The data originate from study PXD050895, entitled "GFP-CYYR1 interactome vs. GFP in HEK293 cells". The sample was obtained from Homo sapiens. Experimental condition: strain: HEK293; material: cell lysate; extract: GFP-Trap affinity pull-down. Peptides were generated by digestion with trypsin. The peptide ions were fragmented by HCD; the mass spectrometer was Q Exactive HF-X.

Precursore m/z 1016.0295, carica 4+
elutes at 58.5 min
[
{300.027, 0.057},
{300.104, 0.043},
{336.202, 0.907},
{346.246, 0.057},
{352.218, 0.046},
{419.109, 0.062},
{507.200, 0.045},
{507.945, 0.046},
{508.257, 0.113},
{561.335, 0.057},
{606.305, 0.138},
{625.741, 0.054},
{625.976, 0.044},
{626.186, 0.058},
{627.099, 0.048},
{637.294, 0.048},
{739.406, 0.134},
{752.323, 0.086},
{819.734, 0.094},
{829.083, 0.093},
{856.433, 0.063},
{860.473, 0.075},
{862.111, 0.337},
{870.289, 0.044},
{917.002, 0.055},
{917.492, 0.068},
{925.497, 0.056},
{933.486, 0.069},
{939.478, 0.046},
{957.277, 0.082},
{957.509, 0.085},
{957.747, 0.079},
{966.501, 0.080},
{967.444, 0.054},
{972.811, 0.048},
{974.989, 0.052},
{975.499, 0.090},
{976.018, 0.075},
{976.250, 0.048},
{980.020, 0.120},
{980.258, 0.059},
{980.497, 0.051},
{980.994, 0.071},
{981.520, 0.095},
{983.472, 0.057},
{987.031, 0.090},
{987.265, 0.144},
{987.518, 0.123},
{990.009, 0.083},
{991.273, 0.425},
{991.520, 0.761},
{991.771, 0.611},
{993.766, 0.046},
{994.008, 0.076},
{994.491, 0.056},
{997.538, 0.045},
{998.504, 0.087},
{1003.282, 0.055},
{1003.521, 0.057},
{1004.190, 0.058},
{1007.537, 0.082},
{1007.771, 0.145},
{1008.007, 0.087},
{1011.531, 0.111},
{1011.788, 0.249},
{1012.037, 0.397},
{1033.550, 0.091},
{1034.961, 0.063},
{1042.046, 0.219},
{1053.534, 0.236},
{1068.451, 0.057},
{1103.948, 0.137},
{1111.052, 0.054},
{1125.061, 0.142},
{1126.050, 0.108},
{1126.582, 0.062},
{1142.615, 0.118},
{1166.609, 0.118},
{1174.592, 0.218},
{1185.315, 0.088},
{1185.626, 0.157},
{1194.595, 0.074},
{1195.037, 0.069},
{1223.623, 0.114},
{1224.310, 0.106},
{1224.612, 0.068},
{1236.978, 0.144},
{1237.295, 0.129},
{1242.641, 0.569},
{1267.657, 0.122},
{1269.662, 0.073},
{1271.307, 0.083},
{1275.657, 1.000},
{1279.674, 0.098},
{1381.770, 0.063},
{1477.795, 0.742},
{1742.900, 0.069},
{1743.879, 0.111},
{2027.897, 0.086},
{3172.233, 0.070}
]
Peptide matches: {"VHVGDEDFVHLRVFQSLPHENKPLTLSNYQTNKAK": 0.99}
Modified residues: none
Chemical formula: C182H282N52O54
Precursor error: -0.7 ppm
Explained intensity: 47%
Species: Homo sapiens
Observed mass: 4060.089 Da
Matched peaks:
336.202  b3
346.246  y3
508.257  b5
561.335  y5
637.294  b6
739.406  y13++
752.323  b7
860.473  y15++
862.111  b22+++
933.486  b16++
966.501  y8
980.994  b17-H2O++
990.009  b17++
1003.521  b26+++
1011.531  precursor-H2O++++
1011.788  precursor-NH3++++
1012.037  precursor-NH3++++ isotope
1033.550  y18-NH3++
1042.046  y18++
1053.534  y9
1103.948  y28+++
1166.609  y10
1223.623  y31+++
1242.641  y32+++
1267.657  y11
1275.657  y33+++
1279.674  y22++
1477.795  y13